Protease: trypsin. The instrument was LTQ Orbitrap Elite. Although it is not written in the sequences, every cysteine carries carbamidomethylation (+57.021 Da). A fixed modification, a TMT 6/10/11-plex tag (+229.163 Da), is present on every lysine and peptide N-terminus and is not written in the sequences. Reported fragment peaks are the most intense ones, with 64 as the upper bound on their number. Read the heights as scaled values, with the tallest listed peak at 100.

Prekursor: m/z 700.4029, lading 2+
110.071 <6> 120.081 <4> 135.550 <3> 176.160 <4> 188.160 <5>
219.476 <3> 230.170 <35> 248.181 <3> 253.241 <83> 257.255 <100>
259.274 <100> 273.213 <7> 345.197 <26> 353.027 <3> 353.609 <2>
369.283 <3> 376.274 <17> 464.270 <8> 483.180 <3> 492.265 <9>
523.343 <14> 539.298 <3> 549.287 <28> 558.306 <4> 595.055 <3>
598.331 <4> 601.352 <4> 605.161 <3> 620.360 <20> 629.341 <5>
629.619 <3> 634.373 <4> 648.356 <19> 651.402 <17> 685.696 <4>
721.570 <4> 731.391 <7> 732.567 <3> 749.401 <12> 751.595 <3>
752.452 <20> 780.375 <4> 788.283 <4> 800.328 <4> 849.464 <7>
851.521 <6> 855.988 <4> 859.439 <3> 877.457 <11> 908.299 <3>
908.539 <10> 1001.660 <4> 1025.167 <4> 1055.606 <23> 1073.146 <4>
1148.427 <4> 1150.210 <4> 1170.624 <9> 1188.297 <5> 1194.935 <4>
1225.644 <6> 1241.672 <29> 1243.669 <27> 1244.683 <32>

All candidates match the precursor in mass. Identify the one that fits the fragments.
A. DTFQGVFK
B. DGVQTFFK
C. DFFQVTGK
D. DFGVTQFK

Chosen: D (DFGVTQFK).

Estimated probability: 0.99
Peak identities:
376.274,y1
523.343,y2
651.402,y3
752.452,y4
851.521,y5
908.539,y6
1055.606,y7
345.197,b1
492.265,b2
549.287,b3
648.356,b4
749.401,b5
877.457,b6
634.373,y3-NH3
731.391,b5-H2O
859.439,b6-H2O
464.270,a2
620.360,a4
849.464,a6
120.081,Imm-F
230.170,tag ion